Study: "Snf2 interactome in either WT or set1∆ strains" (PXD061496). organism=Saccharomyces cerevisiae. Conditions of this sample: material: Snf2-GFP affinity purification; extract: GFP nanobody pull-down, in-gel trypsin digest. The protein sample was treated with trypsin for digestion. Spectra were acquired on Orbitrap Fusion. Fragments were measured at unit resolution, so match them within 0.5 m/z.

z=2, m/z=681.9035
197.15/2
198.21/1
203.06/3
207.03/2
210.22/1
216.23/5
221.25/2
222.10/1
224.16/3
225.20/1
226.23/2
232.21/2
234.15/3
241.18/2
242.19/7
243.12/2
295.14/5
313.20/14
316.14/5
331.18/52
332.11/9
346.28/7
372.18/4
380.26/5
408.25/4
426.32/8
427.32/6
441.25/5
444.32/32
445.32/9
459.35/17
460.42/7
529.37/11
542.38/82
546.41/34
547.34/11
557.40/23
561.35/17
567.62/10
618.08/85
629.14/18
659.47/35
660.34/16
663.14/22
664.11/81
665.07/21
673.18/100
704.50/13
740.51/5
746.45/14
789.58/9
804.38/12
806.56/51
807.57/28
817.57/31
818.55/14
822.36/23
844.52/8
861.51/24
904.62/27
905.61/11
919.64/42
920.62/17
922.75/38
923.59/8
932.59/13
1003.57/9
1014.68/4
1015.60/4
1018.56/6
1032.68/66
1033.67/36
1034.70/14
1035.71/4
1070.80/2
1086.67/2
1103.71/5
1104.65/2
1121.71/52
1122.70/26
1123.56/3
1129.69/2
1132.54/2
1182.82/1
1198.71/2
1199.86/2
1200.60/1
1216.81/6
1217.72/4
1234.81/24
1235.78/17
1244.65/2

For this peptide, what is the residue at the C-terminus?
Lysine, written K.

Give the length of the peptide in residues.
Length: 12 residues.

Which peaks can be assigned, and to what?
y2 234.15 | y3 331.18 | y4 459.35 | y5 546.41 | y6 659.47 | y7 806.56 | y8 919.64 | y9 1034.70 | y10 1121.71 | y10(2+) 561.35 | y11 1234.81 | y11(2+) 618.08 | b2 242.19 | b4 444.32 | b5 557.40 | b6 704.50 | b7 817.57 | b8 904.62 | b9 1032.68 | b10 1129.69 | y2-H2O 216.23 | y3-H2O 313.20 | y10-H2O 1103.71 | b2-H2O 224.16 | b4-H2O 426.32 | b9-H2O 1014.68 | b11-H2O 1198.71 | a5 or y5-NH3 529.37 | a7 or y7-NH3 789.58 | precursor-H2O(2+) 673.18 | b4 13C 445.32 | y5 13C 547.34 | y6 13C 660.34 | y7 13C 807.57 | b7 13C 818.55 | b8 13C 905.61 | y8 13C 920.62 | b9 13C 1033.67 | y9 13C 1035.71 | y10 13C 1122.70 | y11 13C 1235.78

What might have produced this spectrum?
KLSDIFLSKPSK (99%)